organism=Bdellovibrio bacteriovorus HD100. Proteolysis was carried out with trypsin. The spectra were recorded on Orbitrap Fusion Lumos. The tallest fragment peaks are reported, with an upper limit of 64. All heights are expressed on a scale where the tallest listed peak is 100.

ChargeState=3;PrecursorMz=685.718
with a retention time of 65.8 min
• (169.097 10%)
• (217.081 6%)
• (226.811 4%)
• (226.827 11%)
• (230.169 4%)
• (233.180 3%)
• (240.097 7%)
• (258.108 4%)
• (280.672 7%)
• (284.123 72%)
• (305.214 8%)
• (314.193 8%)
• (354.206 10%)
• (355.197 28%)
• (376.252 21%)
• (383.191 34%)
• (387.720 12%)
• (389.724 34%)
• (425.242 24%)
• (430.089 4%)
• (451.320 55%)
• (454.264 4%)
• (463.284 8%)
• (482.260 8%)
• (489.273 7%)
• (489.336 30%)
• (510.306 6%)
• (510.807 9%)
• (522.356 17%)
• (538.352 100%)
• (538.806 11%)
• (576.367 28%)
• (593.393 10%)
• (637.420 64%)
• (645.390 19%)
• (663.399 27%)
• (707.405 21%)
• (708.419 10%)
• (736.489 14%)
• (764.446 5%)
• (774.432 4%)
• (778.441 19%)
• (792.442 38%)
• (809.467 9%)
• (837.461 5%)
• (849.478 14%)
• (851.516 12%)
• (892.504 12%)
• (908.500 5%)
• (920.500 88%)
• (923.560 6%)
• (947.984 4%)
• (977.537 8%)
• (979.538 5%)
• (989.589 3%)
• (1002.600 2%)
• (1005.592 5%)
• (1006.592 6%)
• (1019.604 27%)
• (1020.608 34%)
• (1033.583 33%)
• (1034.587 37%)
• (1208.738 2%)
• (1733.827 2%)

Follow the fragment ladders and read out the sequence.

Precursor m/z = 685.718, charge = 3+, neutral mass = 2054.132 Da.

Reading the y ions from the C-terminus, with water plus a proton (19.018) as the start:
y1 451.320: +432.302 = K(+304.21)
y2 522.356: +71.036 = A
y3 593.393: +71.037 = A
y4 708.419: +115.026 = D
y5 837.461: +129.042 = E
y6 908.500: +71.039 = A
y7 979.538: +71.038 = A
Delta (MH+ - last y): 1075.60 = a gap of unknown composition

We read the b series from the N-terminus, starting from a proton (1.007):
b2 463.284: +462.277 = possibly A + S, or G + T, after taking off the terminal +304.21
b4 707.405: +244.121 = possibly F + P, or L/I + M
b5 778.441: +71.036 = A
b6 849.478: +71.037 = A
b7 977.537: +128.059 = Q

Between the cleavages of b 977.537 and y 979.538, by the precursor mass: 99.07 = V

Reading, N- to C-terminus: [462.277][244.121]AAQVAAEDAAK[TMTpro] (unresolved stretches are given as masses).

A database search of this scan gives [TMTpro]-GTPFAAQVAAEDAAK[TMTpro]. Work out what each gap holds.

The gap of 462.277 is [TMTpro]-GT, calculated 462.276.
The gap of 244.121 is PF, calculated 244.121.
Whole peptide: calculated 2054.129 Da, measured 2054.132.

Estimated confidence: almost certain, 99%
Interpreted peaks: 451.32 = y1, 522.36 = y2, 593.39 = y3, 708.42 = y4, 837.46 = y5, 908.50 = y6, 979.54 = y7, 463.28 = b2, 707.41 = b4, 778.44 = b5, 849.48 = b6, 977.54 = b7, 576.37 = y3-NH3, 305.21 = whole tag